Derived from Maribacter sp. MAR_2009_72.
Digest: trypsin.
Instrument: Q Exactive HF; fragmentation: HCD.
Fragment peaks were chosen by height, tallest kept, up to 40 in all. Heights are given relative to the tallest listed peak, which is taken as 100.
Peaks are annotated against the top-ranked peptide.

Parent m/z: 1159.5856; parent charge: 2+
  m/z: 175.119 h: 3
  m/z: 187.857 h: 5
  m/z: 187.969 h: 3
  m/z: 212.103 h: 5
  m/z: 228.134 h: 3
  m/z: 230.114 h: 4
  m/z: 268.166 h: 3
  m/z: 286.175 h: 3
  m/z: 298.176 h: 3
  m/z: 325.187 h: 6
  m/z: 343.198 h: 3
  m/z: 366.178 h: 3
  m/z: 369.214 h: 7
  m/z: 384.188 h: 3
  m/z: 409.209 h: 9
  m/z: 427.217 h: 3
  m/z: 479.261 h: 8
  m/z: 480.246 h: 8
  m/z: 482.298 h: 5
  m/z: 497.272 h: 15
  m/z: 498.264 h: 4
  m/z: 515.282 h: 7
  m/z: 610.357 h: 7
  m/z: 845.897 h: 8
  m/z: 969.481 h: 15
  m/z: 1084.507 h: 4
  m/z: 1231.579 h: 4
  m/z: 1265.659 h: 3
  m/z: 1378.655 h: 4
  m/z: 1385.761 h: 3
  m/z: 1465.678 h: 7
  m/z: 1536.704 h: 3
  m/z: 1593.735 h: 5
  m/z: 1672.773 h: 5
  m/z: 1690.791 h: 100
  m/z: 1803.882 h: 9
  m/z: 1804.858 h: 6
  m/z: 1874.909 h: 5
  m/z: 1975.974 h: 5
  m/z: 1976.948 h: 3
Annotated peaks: 175.12 [y1]; 969.48 [y9]; 1084.51 [y10]; 1231.58 [y11]; 1378.66 [y12]; 1465.68 [y13]; 1536.70 [y14]; 1593.74 [y15]; 1690.79 [y16]; 845.90 [y16^2]; 1803.88 [y17]; 1874.91 [y18]; 1975.97 [y19]; 230.11 [b2]; 343.20 [b3]; 515.28 [b5]; 1672.77 [y16-H2O]; 212.10 [b2-H2O]; 325.19 [b3-H2O]; 427.22 [b4-NH3]; 497.27 [b5-H2O]; 610.36 [b6-H2O]; 268.17 [internal LPG]; 286.18 [internal ITA]
Best candidate: QTITALPGASFFDSATSFGMIR
Posterior probability: 90%
Precursor mass error: +6.6 ppm | Bonds covered: 13 of 21 | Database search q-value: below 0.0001 | Measured neutral mass: 2317.157 Da